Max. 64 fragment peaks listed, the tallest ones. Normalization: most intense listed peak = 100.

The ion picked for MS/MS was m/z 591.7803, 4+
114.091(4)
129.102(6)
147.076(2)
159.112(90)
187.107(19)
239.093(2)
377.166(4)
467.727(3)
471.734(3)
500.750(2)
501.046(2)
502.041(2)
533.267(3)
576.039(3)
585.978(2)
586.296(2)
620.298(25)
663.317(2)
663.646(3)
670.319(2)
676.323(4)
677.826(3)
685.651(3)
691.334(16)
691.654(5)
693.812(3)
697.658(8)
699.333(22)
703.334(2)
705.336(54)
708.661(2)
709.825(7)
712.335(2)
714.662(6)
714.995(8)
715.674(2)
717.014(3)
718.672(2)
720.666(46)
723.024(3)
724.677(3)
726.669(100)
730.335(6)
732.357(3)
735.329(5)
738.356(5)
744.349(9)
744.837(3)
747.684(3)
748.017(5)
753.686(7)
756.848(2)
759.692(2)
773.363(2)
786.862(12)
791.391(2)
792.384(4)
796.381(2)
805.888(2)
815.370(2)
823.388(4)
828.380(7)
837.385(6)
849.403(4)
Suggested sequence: SVSSSSYRRM[+15.9949]FGGPGTASRPSSS, 0.99
Mods: oxidation on M10
Calculated monoisotopic mass: 2363.0924 Da
Precursor error: -0.1 ppm
Share of listed intensity explained: 55%
Bond coverage: 12 of 22
Protein: Vimentin (VIM, P08670)
Protein positions: 5-27
Taxon: Homo sapiens
Marked peaks:
159.112,a2+
187.107,b2+
377.166,y4+
533.267,y5+
620.298,y6+
663.317,b19+++
663.646,b19+++ isotope
691.334,y7+
697.658,y20+++
709.825,b13++
724.677,b21+++
726.669,y21+++
753.686,b22+++
759.692,y22+++
786.862,b15++
792.384,y8+
828.380,b16-H2O++
837.385,b16++
849.403,y9+

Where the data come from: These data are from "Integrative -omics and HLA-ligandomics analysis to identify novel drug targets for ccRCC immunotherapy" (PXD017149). In terms of species, the sample is from Homo sapiens. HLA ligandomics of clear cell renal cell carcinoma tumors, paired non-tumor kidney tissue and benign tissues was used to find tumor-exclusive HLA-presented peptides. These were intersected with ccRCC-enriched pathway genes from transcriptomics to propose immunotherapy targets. Sample conditions: material: tumor tissue; clinical group: clear cell renal cell carcinoma; extract: HLA class II peptides (Tü39 and L243 immunoprecipitation). Peptides analyzed as is, no protease digest. Recorded with HCD fragmentation (instrument: LTQ Orbitrap).